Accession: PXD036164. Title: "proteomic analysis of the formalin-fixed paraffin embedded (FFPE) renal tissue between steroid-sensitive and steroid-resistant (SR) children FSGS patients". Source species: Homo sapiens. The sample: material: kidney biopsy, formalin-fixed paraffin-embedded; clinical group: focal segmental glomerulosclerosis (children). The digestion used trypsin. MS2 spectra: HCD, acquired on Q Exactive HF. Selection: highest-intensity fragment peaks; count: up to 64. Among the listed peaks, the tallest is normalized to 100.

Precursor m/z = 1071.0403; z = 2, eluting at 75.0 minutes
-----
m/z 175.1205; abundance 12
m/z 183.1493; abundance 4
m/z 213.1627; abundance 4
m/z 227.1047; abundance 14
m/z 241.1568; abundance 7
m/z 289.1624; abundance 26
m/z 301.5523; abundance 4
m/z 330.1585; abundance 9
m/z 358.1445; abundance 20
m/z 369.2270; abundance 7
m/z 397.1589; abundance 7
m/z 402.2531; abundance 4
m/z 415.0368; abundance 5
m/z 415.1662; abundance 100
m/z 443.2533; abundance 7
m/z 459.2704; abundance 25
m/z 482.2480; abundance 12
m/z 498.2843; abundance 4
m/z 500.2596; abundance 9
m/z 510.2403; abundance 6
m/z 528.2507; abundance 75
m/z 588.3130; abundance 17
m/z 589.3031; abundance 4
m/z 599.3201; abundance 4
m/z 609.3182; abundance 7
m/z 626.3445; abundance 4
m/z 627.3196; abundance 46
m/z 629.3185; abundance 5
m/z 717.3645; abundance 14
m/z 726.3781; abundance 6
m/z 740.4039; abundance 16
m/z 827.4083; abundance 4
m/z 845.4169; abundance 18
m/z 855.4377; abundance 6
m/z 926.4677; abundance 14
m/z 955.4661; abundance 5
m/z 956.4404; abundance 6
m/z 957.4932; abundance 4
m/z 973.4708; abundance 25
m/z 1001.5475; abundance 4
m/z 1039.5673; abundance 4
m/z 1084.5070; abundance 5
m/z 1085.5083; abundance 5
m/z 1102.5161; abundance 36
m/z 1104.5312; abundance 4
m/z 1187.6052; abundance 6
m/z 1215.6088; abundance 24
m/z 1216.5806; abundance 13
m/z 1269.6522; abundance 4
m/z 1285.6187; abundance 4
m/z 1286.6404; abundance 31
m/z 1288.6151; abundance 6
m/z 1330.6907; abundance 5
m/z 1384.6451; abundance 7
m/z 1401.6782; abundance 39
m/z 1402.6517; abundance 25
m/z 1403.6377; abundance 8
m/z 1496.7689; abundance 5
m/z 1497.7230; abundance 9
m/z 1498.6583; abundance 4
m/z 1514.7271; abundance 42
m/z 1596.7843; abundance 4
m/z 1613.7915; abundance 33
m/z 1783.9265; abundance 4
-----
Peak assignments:
y1	175.1205
int(IV)	213.1627
b2	227.1047
y2	289.1624
b3	358.1445
b4-H2O	397.1589
y3	402.2531
b4	415.1662
y4	459.2704
a5	500.2596
b5-H2O	510.2403
b5	528.2507
y5	588.3130
b6-H2O	609.3182
b6	627.3196
y6	717.3645
b7	740.4039
y7-H2O	827.4083
y7	845.4169
b8	855.4377
b9	926.4677
y8-H2O	955.4661
y8-NH3	956.4404
y8	973.4708
b10	1039.5673
y9-H2O	1084.5070
y9-H2O isotope	1085.5083
y9	1102.5161
y10	1215.6088
y11	1286.6404
y12-NH3	1384.6451
y12	1401.6782
y13-NH3	1497.7230
y14-NH3	1596.7843
y16	1783.9265
Candidates, best first: {"[+27.9949]-TPMGIVLDALEQQEEGINR": "85%"}
Modifications: formylation on the N-terminus | Formula: C90H149N25O33S | Monoisotopic mass: 2140.0470 Da | Precursor error: +8.9 ppm | Share of listed intensity explained: 72% | Cleavages seen: 17 of 18 | Source protein: PRA1 family protein 3 (ARL6IP5, O75915) | Residues: 160-178 | Organism: Homo sapiens | Stretches of unproven order: T1-P2